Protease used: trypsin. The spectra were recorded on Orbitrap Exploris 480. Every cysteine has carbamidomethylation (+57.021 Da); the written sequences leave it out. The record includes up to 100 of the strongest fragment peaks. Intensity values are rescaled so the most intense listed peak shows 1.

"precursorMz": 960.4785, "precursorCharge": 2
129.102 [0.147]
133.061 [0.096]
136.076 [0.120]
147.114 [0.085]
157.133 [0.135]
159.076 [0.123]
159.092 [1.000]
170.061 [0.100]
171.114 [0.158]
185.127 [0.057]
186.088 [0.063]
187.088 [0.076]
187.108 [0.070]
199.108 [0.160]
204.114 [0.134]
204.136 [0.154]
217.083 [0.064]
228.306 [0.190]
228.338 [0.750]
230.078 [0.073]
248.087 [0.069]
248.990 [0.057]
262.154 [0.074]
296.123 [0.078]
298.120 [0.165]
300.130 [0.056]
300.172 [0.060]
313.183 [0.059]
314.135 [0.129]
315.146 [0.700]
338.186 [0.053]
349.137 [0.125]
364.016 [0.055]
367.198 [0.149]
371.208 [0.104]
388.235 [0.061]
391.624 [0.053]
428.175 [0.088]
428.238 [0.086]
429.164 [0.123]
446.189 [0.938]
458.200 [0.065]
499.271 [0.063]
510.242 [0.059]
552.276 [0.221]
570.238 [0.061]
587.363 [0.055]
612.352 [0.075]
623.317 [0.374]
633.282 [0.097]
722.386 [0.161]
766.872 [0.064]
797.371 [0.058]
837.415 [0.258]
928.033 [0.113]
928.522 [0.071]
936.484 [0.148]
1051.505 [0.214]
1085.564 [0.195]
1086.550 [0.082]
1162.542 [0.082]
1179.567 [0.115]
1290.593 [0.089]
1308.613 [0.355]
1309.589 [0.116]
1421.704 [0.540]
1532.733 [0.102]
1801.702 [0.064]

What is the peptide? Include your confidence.
AIWQLEQDVDVAGGAYGK - near certain, 99%

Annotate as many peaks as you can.
- y1-H2O, 129.102
- Imm-Y, 136.076
- y1, 147.114
- a2, 157.133
- Imm-W, 159.092
- internal VA, 171.114
- b2, 185.127
- internal AGG, 186.088
- y2-NH3, 187.108
- y2, 204.136
- internal IW, 300.172
- internal WQ, 315.146
- y3, 367.198
- b3, 371.208
- b4, 499.271
- y6, 552.276
- b5, 612.352
- y7, 623.317
- y8, 722.386
- y15-NH3++, 766.872
- y9, 837.415
- y10, 936.484
- y11, 1051.505
- y12-NH3, 1162.542
- y12, 1179.567
- y13-H2O, 1290.593
- y13, 1308.613
- y14, 1421.704
- y15-NH3, 1532.733

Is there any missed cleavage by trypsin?
Missed cleavages: none.

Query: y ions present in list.
y1, y2, y3, y6, y7, y8, y9, y10, y11, y12, y13 and y14.

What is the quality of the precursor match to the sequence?
The calculated m/z is 960.4785, so the error is 0.0 ppm.